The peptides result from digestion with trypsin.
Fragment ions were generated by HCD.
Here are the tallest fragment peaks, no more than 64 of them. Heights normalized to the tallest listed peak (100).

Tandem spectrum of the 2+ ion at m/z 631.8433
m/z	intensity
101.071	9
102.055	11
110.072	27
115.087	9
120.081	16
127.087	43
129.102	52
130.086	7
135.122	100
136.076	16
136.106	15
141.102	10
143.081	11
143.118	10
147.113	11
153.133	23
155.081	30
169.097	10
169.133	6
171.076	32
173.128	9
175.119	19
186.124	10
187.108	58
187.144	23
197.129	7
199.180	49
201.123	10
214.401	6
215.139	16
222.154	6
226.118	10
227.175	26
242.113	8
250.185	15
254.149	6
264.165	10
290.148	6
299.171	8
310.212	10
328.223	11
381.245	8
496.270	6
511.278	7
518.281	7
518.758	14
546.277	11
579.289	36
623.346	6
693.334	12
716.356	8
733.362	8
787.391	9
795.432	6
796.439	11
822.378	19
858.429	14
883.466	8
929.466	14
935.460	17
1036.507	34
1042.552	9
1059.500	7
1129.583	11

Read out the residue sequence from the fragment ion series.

The precursor at m/z 631.8433 with charge 2+ has a neutral mass of 1261.672 Da.

y ions read from the C-terminal end; the starting point is water plus a proton (19.018):
y1 147.113: +128.095 = K
y? 579.289: +432.176 = a gap of unknown composition
y? 693.334: +114.045 = N
y? 822.378: +129.044 = E
y? 935.460: +113.082 = L/I
y? 1036.507: +101.047 = T
MH+ minus the last y ion: 226.17 = a gap consistent with L/I + L/I

b series | from N-terminus | start H+ (1.007):
b2 227.175: +226.168 = a gap consistent with L/I + L/I
b3 328.223: +101.048 = T

From these steps alone: [226.168 Da]TLEN[432.176 Da]K. L = Leu or Ile.

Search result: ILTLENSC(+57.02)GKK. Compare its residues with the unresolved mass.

226.168 = IL (calculated 226.168)
432.176 = SC(+57.02)GK (calculated 432.179)
Peptide mass: 1261.670 Da (calculated).

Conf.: almost certain, 99%
Marked peaks: 102.055: immonium E, 129.102: y1-H2O, 130.086: y1-NH3, 147.113: y1, 199.180: a2, 227.175: b2, 290.148: y5++, 310.212: b3-H2O, 328.223: b3, 518.758: y9++, 579.289: y5, 693.334: y6, 822.378: y7, 935.460: y8, 1036.507: y9